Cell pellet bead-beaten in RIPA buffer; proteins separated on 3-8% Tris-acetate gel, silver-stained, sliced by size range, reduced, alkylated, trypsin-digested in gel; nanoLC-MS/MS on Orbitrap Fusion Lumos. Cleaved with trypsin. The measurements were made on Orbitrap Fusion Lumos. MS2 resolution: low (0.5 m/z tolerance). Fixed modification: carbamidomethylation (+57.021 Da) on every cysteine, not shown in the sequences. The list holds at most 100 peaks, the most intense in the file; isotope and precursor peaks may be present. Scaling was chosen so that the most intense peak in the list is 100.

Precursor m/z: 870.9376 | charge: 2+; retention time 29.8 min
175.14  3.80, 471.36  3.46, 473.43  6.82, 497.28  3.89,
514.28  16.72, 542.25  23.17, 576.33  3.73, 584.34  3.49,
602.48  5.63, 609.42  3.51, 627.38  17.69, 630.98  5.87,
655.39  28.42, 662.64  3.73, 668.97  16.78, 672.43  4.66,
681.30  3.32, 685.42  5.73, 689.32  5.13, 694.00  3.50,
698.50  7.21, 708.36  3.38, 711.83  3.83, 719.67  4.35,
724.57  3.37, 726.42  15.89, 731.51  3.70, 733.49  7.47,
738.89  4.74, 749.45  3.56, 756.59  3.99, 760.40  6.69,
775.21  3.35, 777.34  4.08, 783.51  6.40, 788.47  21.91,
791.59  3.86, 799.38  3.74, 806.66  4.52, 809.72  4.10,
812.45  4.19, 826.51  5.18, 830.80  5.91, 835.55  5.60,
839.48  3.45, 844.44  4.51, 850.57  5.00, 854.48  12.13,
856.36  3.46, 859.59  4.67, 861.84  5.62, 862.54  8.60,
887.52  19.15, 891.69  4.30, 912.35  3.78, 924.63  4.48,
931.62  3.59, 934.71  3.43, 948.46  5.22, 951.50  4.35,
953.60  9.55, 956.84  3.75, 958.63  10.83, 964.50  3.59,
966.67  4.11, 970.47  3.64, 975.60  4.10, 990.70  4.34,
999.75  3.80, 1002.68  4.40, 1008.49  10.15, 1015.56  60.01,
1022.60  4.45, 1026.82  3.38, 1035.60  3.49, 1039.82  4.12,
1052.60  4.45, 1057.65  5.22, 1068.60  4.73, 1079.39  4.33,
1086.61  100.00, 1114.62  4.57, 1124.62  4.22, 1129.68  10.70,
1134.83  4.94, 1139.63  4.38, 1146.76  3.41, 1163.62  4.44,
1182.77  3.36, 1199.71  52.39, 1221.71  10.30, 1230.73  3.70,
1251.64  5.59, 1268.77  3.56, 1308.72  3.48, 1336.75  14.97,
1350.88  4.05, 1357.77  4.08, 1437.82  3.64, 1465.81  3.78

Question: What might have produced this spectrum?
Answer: AGFEHLAGAVGEEAVQR (secure)

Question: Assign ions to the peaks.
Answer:
y11: 1086.61
y10: 1015.56
y12: 1199.71
b6: 655.39
b5: 542.25
y7: 788.47
y8: 887.52
a6: 627.38
y13 2+: 668.97
a5: 514.28
b7: 726.42
y13: 1336.75
b9: 854.48
y9: 958.63
b10: 953.60
a7: 698.50
y4: 473.43
b8: 783.51
y5: 602.48
y11-H2O: 1068.60
b12: 1139.63
y1: 175.14
y14: 1465.81
y6: 731.51
b13: 1268.77
y5-H2O: 584.34
b7-H2O: 708.36
y12-NH3: 1182.77

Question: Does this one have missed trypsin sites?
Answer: None were missed.

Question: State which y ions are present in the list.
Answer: y1, y4, y5, y6, y7, y8, y9, y10, y11, y12, y13 and y14.

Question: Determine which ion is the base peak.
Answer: m/z 1086.61 is assigned as y11, that is, the last 11 residues (AGAVGEEAVQR), charge 1+.

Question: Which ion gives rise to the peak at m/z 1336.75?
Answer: The ion at m/z 1336.75 is y13, corresponding to the last 13 residues (HLAGAVGEEAVQR), charge 1+.